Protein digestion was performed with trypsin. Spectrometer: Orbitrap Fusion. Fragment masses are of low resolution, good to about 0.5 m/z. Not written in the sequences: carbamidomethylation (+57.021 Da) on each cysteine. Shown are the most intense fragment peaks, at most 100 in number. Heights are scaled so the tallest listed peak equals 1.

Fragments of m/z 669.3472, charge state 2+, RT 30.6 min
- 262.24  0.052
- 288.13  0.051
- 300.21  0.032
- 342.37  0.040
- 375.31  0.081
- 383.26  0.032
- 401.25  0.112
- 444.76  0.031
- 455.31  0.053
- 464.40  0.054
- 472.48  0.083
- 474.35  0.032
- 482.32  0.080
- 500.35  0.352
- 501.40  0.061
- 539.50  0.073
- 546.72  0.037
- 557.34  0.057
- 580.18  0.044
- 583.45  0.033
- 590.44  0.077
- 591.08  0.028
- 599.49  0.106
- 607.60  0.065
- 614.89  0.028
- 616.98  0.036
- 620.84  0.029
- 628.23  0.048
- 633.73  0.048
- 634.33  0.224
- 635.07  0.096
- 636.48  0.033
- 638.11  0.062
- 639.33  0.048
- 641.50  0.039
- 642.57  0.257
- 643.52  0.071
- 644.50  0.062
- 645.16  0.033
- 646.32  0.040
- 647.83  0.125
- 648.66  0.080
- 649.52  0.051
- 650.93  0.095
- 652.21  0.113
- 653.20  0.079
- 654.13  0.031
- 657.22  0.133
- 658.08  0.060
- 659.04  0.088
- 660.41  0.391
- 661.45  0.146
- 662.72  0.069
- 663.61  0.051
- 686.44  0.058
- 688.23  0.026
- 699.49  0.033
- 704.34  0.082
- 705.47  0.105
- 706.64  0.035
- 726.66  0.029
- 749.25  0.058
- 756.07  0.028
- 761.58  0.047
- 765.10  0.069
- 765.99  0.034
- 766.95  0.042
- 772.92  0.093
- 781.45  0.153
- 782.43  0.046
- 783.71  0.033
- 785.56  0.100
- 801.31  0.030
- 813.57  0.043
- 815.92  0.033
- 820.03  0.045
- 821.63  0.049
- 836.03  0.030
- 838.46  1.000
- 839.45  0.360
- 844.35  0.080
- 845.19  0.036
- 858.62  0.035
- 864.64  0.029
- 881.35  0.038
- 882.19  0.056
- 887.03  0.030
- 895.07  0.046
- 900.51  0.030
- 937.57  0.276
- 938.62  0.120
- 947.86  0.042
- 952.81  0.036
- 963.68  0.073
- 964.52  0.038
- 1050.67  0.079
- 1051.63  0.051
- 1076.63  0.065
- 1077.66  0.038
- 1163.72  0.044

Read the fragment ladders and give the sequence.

Charge 2+ and m/z 669.3472 put the neutral mass of the precursor at 1336.680 Da.

The y series is read from the C-terminus and starts from water plus a proton (19.018):
y2 262.24: +243.22 = perhaps D + K/Q, or E + N, or G + W, or R + S (order unknown)
y3 375.31: +113.07 = L/I
y4 474.35: +99.04 = V
y5 634.33: +159.98 = C(+57.02)
y6 781.45: +147.12 = F
y7 838.46: +57.01 = G
y8 937.57: +99.11 = V
y9 1050.67: +113.10 = L/I
The whole peptide (MH+) lies 287.02 above the last y ion, matching perhaps M + R, or T + W (order unknown)

b ladder as read from the N-terminus, with a proton (1.007) as the base:
b? 288.13: +287.12 = perhaps M + R, or T + W (order unknown)
b? 401.25: +113.12 = L/I
b? 500.35: +99.10 = V
b? 557.34: +56.99 = G
b? 704.34: +147.00 = F
b? 1076.63: +372.29 = a gap consistent with W + W
b? 1163.72: +87.09 = S
Mass difference, last b ion to MH+ minus H2O: 155.96 = R

So far the sequence reads [287.12]LVGFCVLSR, with masses in place of the unread parts. Any L could be I.

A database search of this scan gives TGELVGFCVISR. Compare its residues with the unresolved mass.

The gap of 287.12 is TGE, calculated 287.112.
Whole peptide: calculated 1336.681 Da, measured 1336.680.

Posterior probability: 99%
Labelled peaks: 262.24 -> y2, 288.13 -> b3, 375.31 -> y3, 383.26 -> b4-18, 401.25 -> b4, 474.35 -> y4, 482.32 -> b5-18, 500.35 -> b5, 501.40 -> b5 13C, 557.34 -> b6, 634.33 -> y5, 660.41 -> precursor-18^2+, 686.44 -> b7-18, 704.34 -> b7, 781.45 -> y6, 782.43 -> y6 13C, 838.46 -> y7, 839.45 -> y7 13C, 937.57 -> y8, 938.62 -> y8 13C, 1050.67 -> y9, 1051.63 -> y9 13C, 1076.63 -> b10, 1077.66 -> b10 13C, 1163.72 -> b11